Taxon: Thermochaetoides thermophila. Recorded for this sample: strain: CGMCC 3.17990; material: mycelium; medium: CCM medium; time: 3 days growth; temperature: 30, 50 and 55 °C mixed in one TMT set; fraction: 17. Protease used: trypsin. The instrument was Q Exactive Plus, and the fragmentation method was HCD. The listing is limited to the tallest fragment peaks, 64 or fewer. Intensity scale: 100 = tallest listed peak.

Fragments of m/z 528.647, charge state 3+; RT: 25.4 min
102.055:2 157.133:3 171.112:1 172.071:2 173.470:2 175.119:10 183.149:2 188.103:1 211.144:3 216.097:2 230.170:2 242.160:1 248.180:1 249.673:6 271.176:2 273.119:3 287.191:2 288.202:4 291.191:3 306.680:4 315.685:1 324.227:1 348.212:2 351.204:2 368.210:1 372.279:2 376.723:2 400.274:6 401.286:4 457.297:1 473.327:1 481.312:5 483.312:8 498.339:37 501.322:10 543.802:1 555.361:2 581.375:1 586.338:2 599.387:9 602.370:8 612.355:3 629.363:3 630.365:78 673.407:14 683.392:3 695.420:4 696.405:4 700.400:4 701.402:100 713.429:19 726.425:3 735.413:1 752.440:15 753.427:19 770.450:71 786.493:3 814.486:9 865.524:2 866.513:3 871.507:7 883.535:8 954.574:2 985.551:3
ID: [+229.1629]-GLTEAIGNTPLIR
How sure: 0.99
Modifications: a TMT 6/10/11-plex tag on the N-terminus | Elemental formula: C67[13C]4H123N18[15N]O21 | Calculated monoisotopic mass: 1582.9245 Da | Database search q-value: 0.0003 | Source protein: Cysteine synthase 1 (CTHT_0069910, G0SHG2) | Location: 40-52 | Measured neutral mass: 1582.919 Da
Assigned peaks:
175.119  y1+
288.202  y2+
401.286  y3+
498.339  y4+
249.673  y4++
599.387  y5+
713.429  y6+
770.450  y7+
883.535  y8+
954.574  y9+
287.191  b1+
400.274  b2+
501.322  b3+
630.365  b4+
701.402  b5+
814.486  b6+
871.507  b7+
985.551  b8+
271.176  y2-NH3+
481.312  y4-NH3+
581.375  y5-H2O+
291.191  y5-H2O++
695.420  y6-H2O+
696.405  y6-NH3+
348.212  y6-H2O++
752.440  y7-H2O+
753.427  y7-NH3+
376.723  y7-H2O++
865.524  y8-H2O+
866.513  y8-NH3+
483.312  b3-H2O+
612.355  b4-H2O+
683.392  b5-H2O+
372.279  a2+
473.327  a3+
602.370  a4+
673.407  a5+
786.493  a6+
171.112  internal IG
172.071  internal GN
183.149  internal PL-CO
188.103  internal NT-CO
211.144  internal PL
216.097  internal NT
273.119  internal GNT
324.227  internal PLI
102.055  imm E
230.170  whole tag